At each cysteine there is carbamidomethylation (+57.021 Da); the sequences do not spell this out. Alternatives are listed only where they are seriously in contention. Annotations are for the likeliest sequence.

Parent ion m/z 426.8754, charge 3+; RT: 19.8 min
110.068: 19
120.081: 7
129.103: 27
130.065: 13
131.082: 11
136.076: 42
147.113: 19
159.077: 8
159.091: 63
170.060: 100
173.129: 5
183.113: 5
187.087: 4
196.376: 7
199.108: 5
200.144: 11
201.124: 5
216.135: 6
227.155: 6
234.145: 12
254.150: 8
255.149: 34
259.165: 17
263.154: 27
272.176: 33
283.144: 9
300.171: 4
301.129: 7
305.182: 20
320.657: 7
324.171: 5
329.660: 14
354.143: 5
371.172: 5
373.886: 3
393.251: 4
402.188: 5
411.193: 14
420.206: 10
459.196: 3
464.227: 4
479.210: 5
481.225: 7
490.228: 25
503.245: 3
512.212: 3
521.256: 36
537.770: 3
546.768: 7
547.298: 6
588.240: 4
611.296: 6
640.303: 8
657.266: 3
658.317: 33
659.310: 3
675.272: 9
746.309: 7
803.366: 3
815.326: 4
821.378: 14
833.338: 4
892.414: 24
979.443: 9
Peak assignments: y1 +K at 147.113 | y2 +S at 234.145 | y3 +A at 305.182 | y4 +D at 420.206 | y5 +T at 521.256 | y6 +H at 658.317 | y6^2 at 329.660 | y7 +Y at 821.378 | y7^2 at 411.193 | y8 +A at 892.414 | y9 +S at 979.443 | y9^2 at 490.228 | y10^2 +L at 546.768 | b2 +WL at 300.171 | y1-18 at 129.103 | y2-18 at 216.135 | y5-18 at 503.245 | y6-18 at 640.303 | y6-18^2 at 320.657 | y7-18 at 803.366 | y7-18^2 at 402.188 | y9-18^2 at 481.225 | y10-18^2 at 537.770 | a2 at 272.176 | int. SA-28 at 131.082 | int. SA at 159.077 | int. LS-28 at 173.129 | int. LS-18 at 183.113 | int. LS at 201.124 | int. YH at 301.129 | int. HTD at 354.143 | int. SAYH at 459.196 | immonium Y at 136.076 | immonium W at 159.091
Likeliest peptide: WLSAYHTDASK
Confidence: almost certain, 99%
Close rivals: nothing close
Mods: none; Elemental formula: C58H83N15O18; Precursor error: +0.2 ppm; Matched intensity: 59%; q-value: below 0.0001; Neutral mass: 1277.604 Da; Order not shown by the fragments: none

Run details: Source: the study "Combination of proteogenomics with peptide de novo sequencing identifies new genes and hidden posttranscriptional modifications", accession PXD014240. Organism of origin: Sordaria macrospora. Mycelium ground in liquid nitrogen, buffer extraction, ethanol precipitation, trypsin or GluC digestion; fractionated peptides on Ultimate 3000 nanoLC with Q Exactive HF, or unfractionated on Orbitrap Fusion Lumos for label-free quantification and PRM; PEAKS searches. Recorded for this sample: strain: R19027 (wild type); genotype: wild type; genome: PRJNA391581; material: mycelium; time: 7 days; medium: BMM liquid medium; method: trypsin digestion, pH 8. Digested with trypsin.